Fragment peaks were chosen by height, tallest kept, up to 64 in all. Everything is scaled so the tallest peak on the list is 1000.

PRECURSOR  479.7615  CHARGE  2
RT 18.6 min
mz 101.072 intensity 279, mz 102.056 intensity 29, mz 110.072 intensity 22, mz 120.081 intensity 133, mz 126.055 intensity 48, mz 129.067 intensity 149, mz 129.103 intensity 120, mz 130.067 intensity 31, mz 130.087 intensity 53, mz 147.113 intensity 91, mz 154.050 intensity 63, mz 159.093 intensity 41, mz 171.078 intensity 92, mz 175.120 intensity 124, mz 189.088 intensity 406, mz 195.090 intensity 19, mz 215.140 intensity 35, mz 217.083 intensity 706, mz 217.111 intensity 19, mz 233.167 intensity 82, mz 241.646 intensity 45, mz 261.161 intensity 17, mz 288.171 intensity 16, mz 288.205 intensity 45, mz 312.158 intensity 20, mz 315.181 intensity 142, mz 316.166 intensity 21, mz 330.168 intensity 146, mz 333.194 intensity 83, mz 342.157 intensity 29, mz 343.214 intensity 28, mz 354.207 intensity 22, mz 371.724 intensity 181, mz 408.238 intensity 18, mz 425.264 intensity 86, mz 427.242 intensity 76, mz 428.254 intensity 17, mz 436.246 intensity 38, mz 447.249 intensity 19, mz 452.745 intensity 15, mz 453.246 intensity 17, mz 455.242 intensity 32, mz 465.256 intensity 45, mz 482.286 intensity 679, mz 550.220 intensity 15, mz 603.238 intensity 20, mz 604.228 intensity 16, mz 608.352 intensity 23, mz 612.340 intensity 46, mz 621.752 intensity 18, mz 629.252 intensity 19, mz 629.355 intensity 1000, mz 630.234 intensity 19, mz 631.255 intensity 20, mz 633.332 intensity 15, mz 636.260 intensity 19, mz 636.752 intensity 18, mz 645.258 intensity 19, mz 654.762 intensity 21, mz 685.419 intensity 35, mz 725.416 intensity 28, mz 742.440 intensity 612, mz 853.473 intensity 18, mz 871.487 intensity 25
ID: SELFGHLR
Confidence: 99%
PTMs: none | Elemental formula: C43H67N13O12 | Calculated mass: 957.5032 Da | Intensity explained: 75% | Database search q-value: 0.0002 | Source protein: Sigma-54-dependent Fis family transcriptional regulator (C3Y92_00605, A0A4P6HFU7)
Interpreted peaks: 175.120: y1+, 288.205: y2+, 425.264: y3+, 482.286: y4+, 241.646: y4++, 629.355: y5+, 315.181: y5++, 742.440: y6+, 371.724: y6++, 871.487: y7+, 436.246: y7++, 217.083: b2+, 330.168: b3+, 408.238: y3-NH3+, 465.256: y4-NH3+, 725.416: y6-NH3+, 853.473: y7-H2O+, 427.242: y7-H2O++, 312.158: b3-H2O+, 189.088: a2+, 195.090: internal-GH, 233.167: internal-LF-CO, 261.161: internal-LF, 342.157: internal-FGH, 455.242: internal-LFGH, 102.056: imm(E), 110.072: imm(H), 120.081: imm(F)

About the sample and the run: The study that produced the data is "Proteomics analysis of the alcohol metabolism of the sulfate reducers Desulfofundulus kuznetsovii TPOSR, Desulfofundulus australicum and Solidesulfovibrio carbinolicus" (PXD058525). The sample: material: cells; genotype: wild type; treatment: electron donor: ethanol; dose: 20 mM; medium: sulfate basal medium with cobalt and vitamin B12; time: mid-exponential phase. enzyme=trypsin. Recorded with HCD fragmentation (instrument: Orbitrap Exploris 480).